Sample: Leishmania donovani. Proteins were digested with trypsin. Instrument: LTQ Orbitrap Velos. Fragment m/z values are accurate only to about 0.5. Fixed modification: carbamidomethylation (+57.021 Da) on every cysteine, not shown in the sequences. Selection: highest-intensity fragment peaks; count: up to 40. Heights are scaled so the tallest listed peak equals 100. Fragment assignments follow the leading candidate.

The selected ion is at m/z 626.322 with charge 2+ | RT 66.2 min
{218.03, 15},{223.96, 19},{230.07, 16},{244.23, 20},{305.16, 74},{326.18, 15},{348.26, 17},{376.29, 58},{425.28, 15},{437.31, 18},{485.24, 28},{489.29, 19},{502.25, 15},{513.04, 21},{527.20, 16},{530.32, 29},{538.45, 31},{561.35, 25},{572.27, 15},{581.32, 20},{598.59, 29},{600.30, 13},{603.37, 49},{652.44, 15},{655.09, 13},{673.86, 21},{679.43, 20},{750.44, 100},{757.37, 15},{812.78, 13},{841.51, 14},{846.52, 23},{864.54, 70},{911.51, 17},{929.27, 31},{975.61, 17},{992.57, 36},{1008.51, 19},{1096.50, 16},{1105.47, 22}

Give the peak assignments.
y2 +AK = 218.03; y3 +S = 305.16; y4 +A = 376.29; y5 +L = 489.29; y6 +N = 603.37; y7 +F = 750.44; y8 +N = 864.54; y9 +Q = 992.57; b5 = 502.25; b11 = 1105.47; y8-H2O = 846.52; y10-H2O++ = 538.45; b5-NH3 = 485.24

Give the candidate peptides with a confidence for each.
GTTQNFNLASAK
How sure: confident

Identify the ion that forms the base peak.
You are looking at y7 at m/z 750.44, which corresponds to the last 7 residues (FNLASAK), charge 1+.

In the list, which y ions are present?
y2, y3, y4, y5, y6, y7, y8 and y9.

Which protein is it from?
Coenzyme A transferase family protein (CGC20_6800, A0A504X2R4), residues 197 to 208; it is shared, with other genes numbering 6.

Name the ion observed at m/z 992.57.
Assignment for m/z 992.57: y9, i.e. the last 9 residues (QNFNLASAK), charge 1+.